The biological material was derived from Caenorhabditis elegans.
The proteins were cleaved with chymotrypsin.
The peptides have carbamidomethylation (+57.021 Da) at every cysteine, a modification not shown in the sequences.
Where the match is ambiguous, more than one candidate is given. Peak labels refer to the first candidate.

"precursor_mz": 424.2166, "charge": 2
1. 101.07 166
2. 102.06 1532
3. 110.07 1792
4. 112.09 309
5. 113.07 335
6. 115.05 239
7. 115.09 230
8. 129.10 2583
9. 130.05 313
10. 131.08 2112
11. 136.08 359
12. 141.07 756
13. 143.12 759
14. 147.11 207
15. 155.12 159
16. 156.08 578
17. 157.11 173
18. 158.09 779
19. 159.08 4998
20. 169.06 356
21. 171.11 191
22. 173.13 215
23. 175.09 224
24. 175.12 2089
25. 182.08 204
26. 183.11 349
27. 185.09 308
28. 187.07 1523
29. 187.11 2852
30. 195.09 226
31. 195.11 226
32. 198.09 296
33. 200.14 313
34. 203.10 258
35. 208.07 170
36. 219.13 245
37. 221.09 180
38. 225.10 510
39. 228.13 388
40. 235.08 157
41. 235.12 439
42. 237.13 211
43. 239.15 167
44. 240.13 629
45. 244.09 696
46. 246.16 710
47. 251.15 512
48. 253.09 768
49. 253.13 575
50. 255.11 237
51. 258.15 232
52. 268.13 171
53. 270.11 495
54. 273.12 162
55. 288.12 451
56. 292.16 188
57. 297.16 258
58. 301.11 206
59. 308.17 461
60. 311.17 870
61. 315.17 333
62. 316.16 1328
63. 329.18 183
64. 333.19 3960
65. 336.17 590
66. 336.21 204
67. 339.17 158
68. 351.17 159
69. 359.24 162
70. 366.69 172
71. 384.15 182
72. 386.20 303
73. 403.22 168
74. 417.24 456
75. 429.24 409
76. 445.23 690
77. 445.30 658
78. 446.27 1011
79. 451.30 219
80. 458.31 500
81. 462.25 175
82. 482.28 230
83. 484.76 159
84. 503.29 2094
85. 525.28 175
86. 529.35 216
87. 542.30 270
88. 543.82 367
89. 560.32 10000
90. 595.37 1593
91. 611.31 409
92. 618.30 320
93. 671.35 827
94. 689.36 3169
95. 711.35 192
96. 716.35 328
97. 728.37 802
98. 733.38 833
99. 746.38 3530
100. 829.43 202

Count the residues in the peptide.
Number of residues: 9.

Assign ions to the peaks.
y(1) +R at 175.12; y(2) +A at 246.16; y(3) +S at 333.19; y(4) +I at 446.27; y(5) +G at 503.29; y(6) +G at 560.32; y(7) +E at 689.36; y(8) +G at 746.38; b(2) +TG at 159.08; b(3) +E at 288.12; y(1)-H2O at 157.11; y(1)-NH3 at 158.09; y(3)-NH3 at 316.16; y(4)-NH3 at 429.24; y(6)-H2O at 542.30; y(7)-H2O at 671.35; y(8)-H2O at 728.37; b(2)-H2O at 141.07; b(3)-H2O at 270.11; b(5)-H2O at 384.15; a(2) at 131.08; internal GG at 115.05; internal GI-CO at 143.12; internal GE-H2O at 169.06; internal GI at 171.11; internal GE at 187.07; internal GGI at 228.13; internal GIS-H2O at 240.13; internal GEG at 244.09; internal GIS at 258.15; internal GEGG at 301.11; internal GGIS at 315.17; internal GISA at 329.18; imm(E) at 102.06; imm(R-NH3) at 112.09

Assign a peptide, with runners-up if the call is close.
#1 TGEGGISAR [secure]

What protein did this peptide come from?
Putative phospholipase B-like 3 (Y54F10AM.8, Q9BL07), residues 480 to 488.